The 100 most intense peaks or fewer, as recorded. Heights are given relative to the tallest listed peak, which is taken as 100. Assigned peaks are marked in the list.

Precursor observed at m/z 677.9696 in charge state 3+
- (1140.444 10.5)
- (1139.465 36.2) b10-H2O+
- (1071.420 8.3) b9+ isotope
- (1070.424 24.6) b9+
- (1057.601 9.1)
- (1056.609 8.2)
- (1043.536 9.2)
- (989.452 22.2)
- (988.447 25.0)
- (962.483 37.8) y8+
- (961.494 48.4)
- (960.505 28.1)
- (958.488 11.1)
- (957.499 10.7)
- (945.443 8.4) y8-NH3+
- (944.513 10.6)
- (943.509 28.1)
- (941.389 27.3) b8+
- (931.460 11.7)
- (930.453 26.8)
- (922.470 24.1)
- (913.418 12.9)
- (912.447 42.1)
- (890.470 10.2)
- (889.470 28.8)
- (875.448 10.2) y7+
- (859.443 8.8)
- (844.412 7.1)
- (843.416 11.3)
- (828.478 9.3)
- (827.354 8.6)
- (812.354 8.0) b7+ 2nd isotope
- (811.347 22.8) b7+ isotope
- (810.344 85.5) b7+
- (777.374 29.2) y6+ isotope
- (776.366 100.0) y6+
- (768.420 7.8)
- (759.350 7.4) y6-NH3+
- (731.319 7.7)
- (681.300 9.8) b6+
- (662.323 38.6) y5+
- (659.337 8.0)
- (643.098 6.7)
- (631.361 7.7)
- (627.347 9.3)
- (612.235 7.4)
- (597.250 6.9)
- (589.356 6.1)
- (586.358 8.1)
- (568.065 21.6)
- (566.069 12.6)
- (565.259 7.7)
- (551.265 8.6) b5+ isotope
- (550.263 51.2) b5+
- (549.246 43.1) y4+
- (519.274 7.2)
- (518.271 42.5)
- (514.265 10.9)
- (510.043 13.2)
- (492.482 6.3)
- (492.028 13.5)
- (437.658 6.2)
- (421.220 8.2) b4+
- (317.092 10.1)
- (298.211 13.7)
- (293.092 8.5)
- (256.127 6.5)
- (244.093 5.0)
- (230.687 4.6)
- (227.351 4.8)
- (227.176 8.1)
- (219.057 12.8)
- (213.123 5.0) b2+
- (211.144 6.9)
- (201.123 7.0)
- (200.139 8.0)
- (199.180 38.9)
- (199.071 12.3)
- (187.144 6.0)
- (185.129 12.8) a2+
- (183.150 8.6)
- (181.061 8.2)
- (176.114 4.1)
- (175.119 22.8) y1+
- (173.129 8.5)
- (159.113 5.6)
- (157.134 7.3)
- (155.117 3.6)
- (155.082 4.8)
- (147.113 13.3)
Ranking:
1) (+42.01)-AVAHEMEMESVNLNMER (99%)
Modifications: acetylation on the N-terminus
Calculated monoisotopic mass: 2030.8860 Da
Mass error: +0.5 ppm
Share of listed intensity explained: 41%
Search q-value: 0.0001
Protein's organism: Mus musculus
Stretches of unproven order: A1-V2, A3-H4, N14-E16

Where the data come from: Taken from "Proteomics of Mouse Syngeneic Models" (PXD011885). The sample was sourced from Mus musculus. Ten commonly used mouse syngeneic tumor models were characterised by proteomics, alongside genomics and transcriptomics, to compare them with human tumors for immuno-oncology model selection. Cells grown in vitro and tumors grown in immunocompetent strain-matched mice were split into membrane-enriched and soluble fractions. These runs are membrane fractions, one per model. Recorded for this sample: strain: 4T1; tumor type: breast cancer; extract: membrane-enriched fraction. enzyme=trypsin. MS instrument: Q Exactive | fragmentation: HCD.